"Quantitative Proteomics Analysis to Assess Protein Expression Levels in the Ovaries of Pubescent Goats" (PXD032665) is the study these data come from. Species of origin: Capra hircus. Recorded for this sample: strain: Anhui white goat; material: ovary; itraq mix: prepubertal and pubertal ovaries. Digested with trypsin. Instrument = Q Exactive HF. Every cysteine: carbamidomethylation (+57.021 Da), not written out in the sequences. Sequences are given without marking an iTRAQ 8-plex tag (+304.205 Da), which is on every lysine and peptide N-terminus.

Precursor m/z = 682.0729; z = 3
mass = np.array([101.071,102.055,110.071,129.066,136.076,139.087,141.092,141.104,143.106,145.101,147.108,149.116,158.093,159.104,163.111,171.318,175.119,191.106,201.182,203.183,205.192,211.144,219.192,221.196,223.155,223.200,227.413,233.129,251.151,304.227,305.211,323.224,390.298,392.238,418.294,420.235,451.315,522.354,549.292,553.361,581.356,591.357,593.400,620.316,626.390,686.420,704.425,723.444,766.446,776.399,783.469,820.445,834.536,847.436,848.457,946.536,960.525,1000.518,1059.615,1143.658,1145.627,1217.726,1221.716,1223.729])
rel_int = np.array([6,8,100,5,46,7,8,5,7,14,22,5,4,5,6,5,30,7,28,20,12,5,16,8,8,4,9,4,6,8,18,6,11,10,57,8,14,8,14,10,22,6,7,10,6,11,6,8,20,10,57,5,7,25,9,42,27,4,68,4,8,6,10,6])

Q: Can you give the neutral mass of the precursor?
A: 2043.197 Da, i.e. (m/z − 1.00728) × 3.

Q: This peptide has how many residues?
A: It has 14 residues.

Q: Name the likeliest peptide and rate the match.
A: DEAVGALHLIQAAK
Reliability: high

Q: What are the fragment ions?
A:
101.071	immonium Q
102.055	immonium E
110.071	immonium H
305.211	tag ion
392.238	a1
420.235	b1
451.315	y1
522.354	y2
549.292	b2
593.400	y3
620.316	b3
626.390	y9-NH3++
704.425	y4-NH3
776.399	b5
834.536	y5
847.436	b6
960.525	b7